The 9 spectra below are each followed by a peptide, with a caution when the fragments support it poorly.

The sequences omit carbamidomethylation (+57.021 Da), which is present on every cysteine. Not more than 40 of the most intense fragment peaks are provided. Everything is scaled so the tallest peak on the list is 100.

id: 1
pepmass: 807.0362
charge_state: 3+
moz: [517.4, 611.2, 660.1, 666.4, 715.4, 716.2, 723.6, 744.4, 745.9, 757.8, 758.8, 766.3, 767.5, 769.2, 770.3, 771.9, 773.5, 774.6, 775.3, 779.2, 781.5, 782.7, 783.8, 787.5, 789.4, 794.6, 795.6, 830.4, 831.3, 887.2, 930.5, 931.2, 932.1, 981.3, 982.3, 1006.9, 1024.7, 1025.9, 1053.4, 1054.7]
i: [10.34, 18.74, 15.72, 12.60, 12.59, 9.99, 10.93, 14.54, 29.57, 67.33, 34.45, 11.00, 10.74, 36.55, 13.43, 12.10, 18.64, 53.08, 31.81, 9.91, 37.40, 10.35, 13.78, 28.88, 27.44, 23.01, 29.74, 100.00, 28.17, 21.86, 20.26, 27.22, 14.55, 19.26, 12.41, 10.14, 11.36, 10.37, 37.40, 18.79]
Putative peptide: ANEGSTSNPDQVS(ph)PVHSATTALR
P(correct): 0.55
Could also be: ANEGSTSNPDQVSPVHS(ph)ATTALR, probability 0.15; ANEGSTSNPDQVSPVHSAT(ph)TALR, probability 0.10; ANEGSTSNPDQVSPVHSATT(ph)ALR, probability 0.10
Positional isomers that this scan does not fully resolve.
Organism: Arabidopsis thaliana
Ions assigned (top candidate):
m/z 660.1: y(12) 2+
m/z 744.4: b(8)-NH3
m/z 774.6: parent-H3PO4 3+
m/z 781.5: y(14) 2+
m/z 887.2: y(16) 2+
m/z 981.3: y(18) 2+
m/z 1024.7: y(19) 2+
m/z 1053.4: y(20) 2+

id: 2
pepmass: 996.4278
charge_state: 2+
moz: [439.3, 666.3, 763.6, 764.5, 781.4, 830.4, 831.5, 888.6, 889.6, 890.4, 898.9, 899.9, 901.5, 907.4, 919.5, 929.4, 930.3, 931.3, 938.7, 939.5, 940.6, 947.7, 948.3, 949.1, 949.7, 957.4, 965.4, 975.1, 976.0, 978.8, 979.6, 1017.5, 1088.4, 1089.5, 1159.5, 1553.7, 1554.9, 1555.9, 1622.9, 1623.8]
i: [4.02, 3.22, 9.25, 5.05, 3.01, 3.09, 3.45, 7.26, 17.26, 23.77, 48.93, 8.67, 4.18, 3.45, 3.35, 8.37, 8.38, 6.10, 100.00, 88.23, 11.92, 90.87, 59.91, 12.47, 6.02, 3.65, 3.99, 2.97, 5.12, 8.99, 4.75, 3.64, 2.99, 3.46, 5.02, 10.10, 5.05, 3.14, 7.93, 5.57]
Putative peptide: TDSEVTSLAASS(ph)PARS(ph)PR
P(correct): 0.80
Could also be: TDSEVTSLAAS(ph)SPARS(ph)PR, probability 0.10
Positional isomers that this scan does not fully resolve.
Ions assigned (top candidate):
m/z 439.3: y(3)
m/z 666.3: y(5)
m/z 763.6: y(6)
m/z 764.5: y(6) 13C
m/z 888.6: y(16) 2+
m/z 919.5: y(8)-H3PO4
m/z 930.3: y(7)
m/z 931.3: y(7) 13C
m/z 947.7: parent-H3PO4 2+
m/z 957.4: b(10)-H2O
m/z 1017.5: y(8)
m/z 1088.4: y(9)
m/z 1159.5: y(10)
m/z 1553.7: b(15)
m/z 1622.9: b(16)-H3PO4
m/z 1623.8: b(16)-H3PO4 13C

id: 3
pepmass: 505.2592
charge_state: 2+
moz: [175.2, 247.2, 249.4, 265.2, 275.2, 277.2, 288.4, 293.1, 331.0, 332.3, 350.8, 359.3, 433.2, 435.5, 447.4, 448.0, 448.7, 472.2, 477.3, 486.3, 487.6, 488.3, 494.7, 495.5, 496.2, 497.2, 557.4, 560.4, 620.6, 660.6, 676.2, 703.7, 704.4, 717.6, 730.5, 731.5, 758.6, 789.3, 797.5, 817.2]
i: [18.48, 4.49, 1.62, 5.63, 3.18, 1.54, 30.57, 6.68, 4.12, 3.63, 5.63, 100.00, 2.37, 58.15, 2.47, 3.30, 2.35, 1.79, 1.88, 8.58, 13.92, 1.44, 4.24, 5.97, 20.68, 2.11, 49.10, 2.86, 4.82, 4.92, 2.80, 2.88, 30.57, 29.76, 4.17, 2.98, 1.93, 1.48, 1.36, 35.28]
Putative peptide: EYPNAFIR
P(correct): 0.80
Could also be: something else, probability 0.20
Ions assigned:
m/z 175.2: y(1)
m/z 265.2: a(2)
m/z 275.2: b(2)-H2O
m/z 288.4: y(2)
m/z 359.3: y(6) 2+
m/z 435.5: y(3)
m/z 486.3: b(4)-H2O
m/z 496.2: parent-H2O 2+
m/z 557.4: b(5)-H2O
m/z 620.6: y(5)
m/z 704.4: b(6)-H2O
m/z 717.6: y(6)

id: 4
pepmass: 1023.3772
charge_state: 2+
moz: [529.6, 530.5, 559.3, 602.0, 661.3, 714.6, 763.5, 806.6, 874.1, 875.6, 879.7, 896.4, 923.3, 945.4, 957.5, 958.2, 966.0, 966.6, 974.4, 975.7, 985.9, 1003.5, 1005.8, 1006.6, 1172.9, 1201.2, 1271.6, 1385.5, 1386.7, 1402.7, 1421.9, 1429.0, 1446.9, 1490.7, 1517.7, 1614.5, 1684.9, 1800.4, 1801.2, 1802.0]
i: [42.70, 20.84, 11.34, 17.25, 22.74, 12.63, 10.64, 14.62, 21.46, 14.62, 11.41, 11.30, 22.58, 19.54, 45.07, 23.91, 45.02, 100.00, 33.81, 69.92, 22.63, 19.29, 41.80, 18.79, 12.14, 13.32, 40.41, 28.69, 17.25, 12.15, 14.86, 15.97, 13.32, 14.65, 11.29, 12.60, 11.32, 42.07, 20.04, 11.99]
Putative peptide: NSSGAQDS(ph)TDECNAPADAR
P(correct): 0.45
Could also be: NSSGAQDST(ph)DECNAPADAR, probability 0.30; NSS(ph)GAQDSTDECNAPADAR, probability 0.15; NS(ph)SGAQDSTDECNAPADAR, probability 0.10
Positional isomers that this scan does not fully resolve.
Ions assigned (top candidate):
m/z 529.6: y(5)
m/z 714.6: y(7)
m/z 874.1: y(17)-H3PO4 2+
m/z 879.7: y(16) 2+
m/z 923.3: y(17) 2+
m/z 945.4: b(10)-H3PO4
m/z 957.5: y(18)-H2O 2+
m/z 966.6: y(18) 2+
m/z 974.4: parent-H3PO4 2+
m/z 1003.5: y(9)
m/z 1517.7: b(14)
m/z 1614.5: b(15)
m/z 1800.4: b(17)
m/z 1801.2: b(17) 13C

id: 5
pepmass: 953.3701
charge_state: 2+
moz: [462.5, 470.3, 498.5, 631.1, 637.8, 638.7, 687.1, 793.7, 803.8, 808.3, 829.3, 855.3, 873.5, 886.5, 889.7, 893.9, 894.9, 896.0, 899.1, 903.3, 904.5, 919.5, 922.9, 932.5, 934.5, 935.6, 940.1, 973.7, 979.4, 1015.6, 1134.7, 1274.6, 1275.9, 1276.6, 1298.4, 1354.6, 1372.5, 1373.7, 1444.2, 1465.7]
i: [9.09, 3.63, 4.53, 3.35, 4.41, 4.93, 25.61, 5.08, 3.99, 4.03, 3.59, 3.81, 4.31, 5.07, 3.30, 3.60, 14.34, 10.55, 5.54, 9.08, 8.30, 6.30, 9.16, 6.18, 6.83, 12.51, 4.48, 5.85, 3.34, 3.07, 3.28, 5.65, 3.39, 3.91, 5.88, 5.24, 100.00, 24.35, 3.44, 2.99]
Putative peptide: no reliable match

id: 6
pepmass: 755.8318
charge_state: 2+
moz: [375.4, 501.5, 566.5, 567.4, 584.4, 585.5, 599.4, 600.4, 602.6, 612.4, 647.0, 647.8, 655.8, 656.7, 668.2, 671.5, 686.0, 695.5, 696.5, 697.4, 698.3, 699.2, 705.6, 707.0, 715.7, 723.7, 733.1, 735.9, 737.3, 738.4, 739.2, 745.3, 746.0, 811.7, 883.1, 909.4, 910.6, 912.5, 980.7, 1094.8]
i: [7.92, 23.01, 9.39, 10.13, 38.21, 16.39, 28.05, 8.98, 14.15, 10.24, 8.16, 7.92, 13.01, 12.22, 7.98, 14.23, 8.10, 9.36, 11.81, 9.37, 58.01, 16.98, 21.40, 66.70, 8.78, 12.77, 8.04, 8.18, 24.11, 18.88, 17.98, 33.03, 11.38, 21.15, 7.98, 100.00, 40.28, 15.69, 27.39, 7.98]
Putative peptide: SLSENAPNVGS(ph)AER
P(correct): 0.99
Could also be: none close
Modified residues: phosphorylation on S11
Formula: C57H96N19O27P
Precursor mass error: +2.0 ppm
Organism: Arabidopsis thaliana
Ions assigned:
m/z 375.4: y(3)
m/z 501.5: y(5)-H3PO4
m/z 584.4: b(6)-H2O
m/z 599.4: y(5)
m/z 612.4: y(11) 2+
m/z 655.8: y(12) 2+
m/z 698.3: y(6)
m/z 699.2: y(6) 13C
m/z 707.0: parent-H3PO4 2+
m/z 811.7: y(8)-H3PO4
m/z 909.4: y(8)
m/z 910.6: y(8) 13C
m/z 912.5: b(9)
m/z 980.7: y(9)
m/z 1094.8: y(10)

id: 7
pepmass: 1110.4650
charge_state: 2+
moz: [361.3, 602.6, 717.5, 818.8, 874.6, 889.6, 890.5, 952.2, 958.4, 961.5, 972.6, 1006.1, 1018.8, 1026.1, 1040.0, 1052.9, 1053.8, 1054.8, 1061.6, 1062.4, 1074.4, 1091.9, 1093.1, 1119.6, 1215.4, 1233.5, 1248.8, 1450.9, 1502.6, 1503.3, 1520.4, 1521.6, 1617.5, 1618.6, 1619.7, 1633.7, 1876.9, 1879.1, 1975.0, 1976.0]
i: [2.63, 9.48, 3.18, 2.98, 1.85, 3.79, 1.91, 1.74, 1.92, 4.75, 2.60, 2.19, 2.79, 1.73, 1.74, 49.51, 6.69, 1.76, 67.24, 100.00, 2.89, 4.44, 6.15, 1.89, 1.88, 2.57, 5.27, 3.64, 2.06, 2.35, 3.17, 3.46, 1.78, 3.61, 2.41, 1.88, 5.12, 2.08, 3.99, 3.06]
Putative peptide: IGESSES(ph)SDETEATDLKDAR
P(correct): 0.50
Could also be: IGESS(ph)ESSDETEATDLKDAR, probability 0.15; IGES(ph)SESSDETEATDLKDAR, probability 0.15; IGESSESS(ph)DETEATDLKDAR, probability 0.15
Positional isomers that this scan does not fully resolve.
Organism: Arabidopsis thaliana
Ions assigned (top candidate):
m/z 361.3: y(3)
m/z 602.6: y(5)
m/z 717.5: y(6)
m/z 818.8: y(7)
m/z 874.6: b(9)-H3PO4
m/z 889.6: y(8)
m/z 890.5: y(8) 13C
m/z 972.6: b(9)
m/z 1018.8: y(9)
m/z 1061.6: parent-H3PO4 2+
m/z 1248.8: y(11)
m/z 1450.9: y(13)
m/z 1618.6: b(15)
m/z 1619.7: b(15) 13C
m/z 1633.7: b(16)-H3PO4
m/z 1876.9: b(18)-H3PO4
m/z 1975.0: b(18)
m/z 1976.0: b(18) 13C

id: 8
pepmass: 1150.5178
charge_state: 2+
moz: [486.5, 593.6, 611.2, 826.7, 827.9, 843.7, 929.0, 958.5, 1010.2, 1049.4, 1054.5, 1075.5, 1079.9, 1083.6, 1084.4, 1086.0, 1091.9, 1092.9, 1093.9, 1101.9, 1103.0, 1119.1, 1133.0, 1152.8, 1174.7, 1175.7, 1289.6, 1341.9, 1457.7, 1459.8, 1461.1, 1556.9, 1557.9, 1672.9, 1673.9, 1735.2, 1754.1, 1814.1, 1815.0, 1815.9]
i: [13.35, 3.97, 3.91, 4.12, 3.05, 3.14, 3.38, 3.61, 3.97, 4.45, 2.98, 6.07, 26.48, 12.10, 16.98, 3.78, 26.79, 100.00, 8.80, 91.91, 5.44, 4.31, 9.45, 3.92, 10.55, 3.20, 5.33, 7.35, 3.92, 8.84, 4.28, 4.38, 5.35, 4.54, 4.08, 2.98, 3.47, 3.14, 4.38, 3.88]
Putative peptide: NAELTVDTS(ph)DSEDQTKPLEK
P(correct): 0.80
Could also be: NAELTVDT(ph)SDSEDQTKPLEK, probability 0.15
Positional isomers that this scan does not fully resolve.
Organism: Arabidopsis thaliana
Ions assigned (top candidate):
m/z 486.5: y(4)
m/z 843.7: y(7)
m/z 958.5: y(8)
m/z 1101.9: parent-H3PO4 2+
m/z 1174.7: y(10)
m/z 1175.7: y(10) 13C
m/z 1289.6: y(11)
m/z 1457.7: b(13)
m/z 1459.8: y(13)-H3PO4
m/z 1557.9: y(13)
m/z 1672.9: y(14)
m/z 1754.1: y(15)-H2O
m/z 1814.1: b(17)-H3PO4
m/z 1815.0: b(16)
m/z 1815.9: b(16) 13C

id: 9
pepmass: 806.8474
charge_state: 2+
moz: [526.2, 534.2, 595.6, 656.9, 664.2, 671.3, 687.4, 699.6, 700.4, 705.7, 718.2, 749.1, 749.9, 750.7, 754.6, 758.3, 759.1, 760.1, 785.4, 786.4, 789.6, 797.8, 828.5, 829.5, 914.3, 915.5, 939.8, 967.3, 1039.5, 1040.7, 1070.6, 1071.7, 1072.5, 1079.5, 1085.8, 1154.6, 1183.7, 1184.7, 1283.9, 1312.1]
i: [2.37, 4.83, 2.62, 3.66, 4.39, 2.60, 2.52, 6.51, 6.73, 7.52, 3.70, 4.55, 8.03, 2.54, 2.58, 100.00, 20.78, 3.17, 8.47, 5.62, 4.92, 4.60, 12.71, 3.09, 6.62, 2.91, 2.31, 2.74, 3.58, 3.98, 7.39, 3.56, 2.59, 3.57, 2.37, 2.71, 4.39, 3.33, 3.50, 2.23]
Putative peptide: TSIQIREPNDEGS(ph)S
P(correct): 0.75
Could also be: TSIQIREPNDEGSS(ph), probability 0.25
Positional isomers that this scan does not fully resolve.
Organism: Arabidopsis thaliana
Ions assigned (top candidate):
m/z 687.4: y(7)-H3PO4
m/z 699.6: b(6)
m/z 758.3: parent-H3PO4 2+
m/z 785.4: y(7)
m/z 828.5: b(7)
m/z 829.5: b(7) 13C
m/z 914.3: y(8)
m/z 915.5: y(8) 13C
m/z 1039.5: b(9)
m/z 1070.6: y(9)
m/z 1071.7: y(9) 13C
m/z 1154.6: b(10)
m/z 1183.7: y(10)
m/z 1184.7: y(10) 13C
m/z 1283.9: b(11)

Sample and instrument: The sample originates from Arabidopsis thaliana. These spectra were measured on LTQ Orbitrap. The fragment scans are low resolution (about ±0.5 m/z).